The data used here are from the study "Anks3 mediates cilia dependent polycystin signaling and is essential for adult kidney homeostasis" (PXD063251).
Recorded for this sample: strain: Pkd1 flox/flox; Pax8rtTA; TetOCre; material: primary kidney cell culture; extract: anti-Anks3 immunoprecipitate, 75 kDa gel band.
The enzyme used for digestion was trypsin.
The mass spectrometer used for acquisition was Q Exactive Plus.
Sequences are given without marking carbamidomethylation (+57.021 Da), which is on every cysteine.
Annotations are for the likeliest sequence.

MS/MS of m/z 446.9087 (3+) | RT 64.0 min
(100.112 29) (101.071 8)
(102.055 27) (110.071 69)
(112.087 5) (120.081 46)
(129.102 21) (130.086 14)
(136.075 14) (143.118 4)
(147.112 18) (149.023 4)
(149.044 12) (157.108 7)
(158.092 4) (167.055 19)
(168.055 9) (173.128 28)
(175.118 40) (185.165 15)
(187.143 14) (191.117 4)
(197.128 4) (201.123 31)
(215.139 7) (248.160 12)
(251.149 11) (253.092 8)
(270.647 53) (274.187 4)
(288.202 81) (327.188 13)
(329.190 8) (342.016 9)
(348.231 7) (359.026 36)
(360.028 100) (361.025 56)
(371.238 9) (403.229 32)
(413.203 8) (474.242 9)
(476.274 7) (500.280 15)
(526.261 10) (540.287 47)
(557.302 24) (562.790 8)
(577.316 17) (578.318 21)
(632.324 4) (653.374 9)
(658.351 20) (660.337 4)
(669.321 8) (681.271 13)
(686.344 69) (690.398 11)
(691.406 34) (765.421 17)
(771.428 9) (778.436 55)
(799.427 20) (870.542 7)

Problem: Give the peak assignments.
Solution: 175.118 [y1] | 288.202 [y2] | 403.229 [y3] | 540.287 [y4] | 270.647 [y4 2+] | 653.374 [y5] | 327.188 [y5 2+] | 371.238 [b3] | 500.280 [b4] | 557.302 [b5] | 686.344 [b6] | 799.427 [b7] | 526.261 [b9 2+] | 157.108 [y1-H2O] | 158.092 [y1-NH3] | 669.321 [b6-NH3] | 658.351 [a6] | 771.428 [a7] | 102.055 [imm E] | 110.071 [imm H] | 112.087 [imm R-NH3]

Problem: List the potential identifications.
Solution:
#1 RTLEGELHDLR [almost certain, 99%]

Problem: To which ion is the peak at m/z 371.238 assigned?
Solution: m/z 371.238 is b3: the first 3 residues (RTL), charge 1+.

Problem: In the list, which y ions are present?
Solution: y1, y2, y3, y4 and y5.

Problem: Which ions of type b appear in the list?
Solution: b3, b4, b5, b6, b7 and b9.

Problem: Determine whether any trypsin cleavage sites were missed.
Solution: It contains 1, located after R1.